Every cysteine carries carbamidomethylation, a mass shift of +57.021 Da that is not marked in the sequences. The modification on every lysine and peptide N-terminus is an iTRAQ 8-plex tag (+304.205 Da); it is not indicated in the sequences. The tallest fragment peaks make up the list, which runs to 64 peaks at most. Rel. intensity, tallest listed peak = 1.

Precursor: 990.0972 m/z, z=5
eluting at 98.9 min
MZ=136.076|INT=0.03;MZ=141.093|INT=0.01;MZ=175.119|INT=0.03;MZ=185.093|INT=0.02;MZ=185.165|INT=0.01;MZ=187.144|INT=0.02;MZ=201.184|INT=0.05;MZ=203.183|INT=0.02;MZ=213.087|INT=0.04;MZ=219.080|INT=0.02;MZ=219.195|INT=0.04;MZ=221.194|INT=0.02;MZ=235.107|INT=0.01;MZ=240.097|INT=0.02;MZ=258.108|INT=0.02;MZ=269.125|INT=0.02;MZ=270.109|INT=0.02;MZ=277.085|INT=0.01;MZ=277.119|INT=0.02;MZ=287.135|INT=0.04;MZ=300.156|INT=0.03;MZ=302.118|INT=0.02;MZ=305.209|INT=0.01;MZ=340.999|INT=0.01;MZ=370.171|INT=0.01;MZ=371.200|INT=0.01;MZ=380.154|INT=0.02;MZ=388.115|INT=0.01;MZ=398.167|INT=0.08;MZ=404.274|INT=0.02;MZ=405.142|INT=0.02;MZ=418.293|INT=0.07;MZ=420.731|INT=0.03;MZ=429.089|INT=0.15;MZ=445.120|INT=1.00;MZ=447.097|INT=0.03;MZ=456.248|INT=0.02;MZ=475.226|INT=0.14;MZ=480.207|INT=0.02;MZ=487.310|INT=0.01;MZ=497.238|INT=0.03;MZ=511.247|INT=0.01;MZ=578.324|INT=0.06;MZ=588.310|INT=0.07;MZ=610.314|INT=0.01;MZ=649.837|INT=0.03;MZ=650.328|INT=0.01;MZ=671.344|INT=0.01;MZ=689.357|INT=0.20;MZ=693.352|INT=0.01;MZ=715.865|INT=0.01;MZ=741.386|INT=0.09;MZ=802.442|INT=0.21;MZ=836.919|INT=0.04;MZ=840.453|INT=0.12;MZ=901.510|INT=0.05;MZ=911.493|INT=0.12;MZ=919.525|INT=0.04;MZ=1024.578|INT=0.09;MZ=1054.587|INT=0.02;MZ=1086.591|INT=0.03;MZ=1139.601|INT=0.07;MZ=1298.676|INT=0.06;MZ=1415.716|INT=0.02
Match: LCYVALDFEQEM(ox)ATAASSSSLEKSYELPDGQVITIGNER
Est. probability: 90%
Modified residues: oxidation on M12
Molecular formula: C200[13C]14H341N53[15N]2O74S2
Precursor error: +0.7 ppm
Explained intensity: 53%
Cleavages seen: 16 of 38
Observed mass: 4945.450 Da
Residues the ladder does not order: F8-E9, Q10-L27, P28-D29, G30-Q31, G36-E38
Assigned peaks: 136.076 is Imm-Y, 175.119 is y1+, 185.093 is int. PD-CO, 213.087 is int. PD, 219.080 is int. M(ox)A, 240.097 is int. EQ-H2O, 258.108 is int. EQ, 270.109 is int. PDG, 277.085 is int. EM(ox), 277.119 is int. FE, 287.135 is y2-NH3+, 300.156 is int. ALD, 305.209 is intact tag, 398.167 is int. PDGQ, 405.142 is int. QEM(ox), 418.293 is b1+, 475.226 is y4+, 497.238 is int. PDGQV, 578.324 is b2+, 588.310 is y5+, 610.314 is int. PDGQVI, 649.837 is y12++, 650.328 is y12++ M+1, 671.344 is y6-H2O+, 689.357 is y6+, 741.386 is b3+, 802.442 is y7+, 840.453 is b4+, 901.510 is y8+, 911.493 is b5+, 1024.578 is b6+, 1086.591 is y10+, 1139.601 is b7+, 1298.676 is y12+, 1415.716 is b9+

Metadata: Taxonomy: Rattus rattus. Conditions of this sample: material: INS-1E insulinoma cells; strain: INS-1E. Digestion protease: trypsin. The mass spectrometer used was LTQ Orbitrap Velos, with HCD as the fragmentation method.